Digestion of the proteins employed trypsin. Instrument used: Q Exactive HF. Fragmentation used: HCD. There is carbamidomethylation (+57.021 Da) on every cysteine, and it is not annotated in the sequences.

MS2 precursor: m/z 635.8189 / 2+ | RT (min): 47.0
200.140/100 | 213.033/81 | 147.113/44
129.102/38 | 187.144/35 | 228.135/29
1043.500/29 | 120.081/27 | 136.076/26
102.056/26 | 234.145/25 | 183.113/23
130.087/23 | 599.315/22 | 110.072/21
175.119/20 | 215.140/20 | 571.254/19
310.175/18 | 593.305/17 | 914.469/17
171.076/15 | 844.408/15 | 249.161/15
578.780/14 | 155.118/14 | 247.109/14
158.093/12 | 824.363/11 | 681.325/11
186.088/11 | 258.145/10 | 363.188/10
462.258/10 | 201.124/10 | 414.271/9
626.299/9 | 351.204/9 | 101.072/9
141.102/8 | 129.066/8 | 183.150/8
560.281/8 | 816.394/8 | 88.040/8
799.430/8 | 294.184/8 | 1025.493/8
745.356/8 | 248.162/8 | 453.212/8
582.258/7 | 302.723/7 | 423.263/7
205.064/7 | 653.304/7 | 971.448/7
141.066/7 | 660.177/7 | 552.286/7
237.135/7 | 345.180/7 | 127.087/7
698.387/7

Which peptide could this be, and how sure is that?
NLEDTVHVESK, confident, 99%

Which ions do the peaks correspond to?
147.113 -> y1; 234.145 -> y2; 363.188 -> y3; 462.258 -> y4; 599.315 -> y5; 698.387 -> y6; 799.430 -> y7; 914.469 -> y8; 1043.500 -> y9; 228.135 -> b2; 129.102 -> y1-H2O; 130.087 -> y1-NH3; 345.180 -> y3-H2O; 1025.493 -> y9-H2O; 200.140 -> a2; 453.212 -> internal DTVH; 88.040 -> imm D; 102.056 -> imm E; 110.072 -> imm H

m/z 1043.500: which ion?
m/z: 1043.500 | Ion: y9 | Description: the last 9 residues (EDTVHVESK), charge 1+

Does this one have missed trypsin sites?
No missed sites.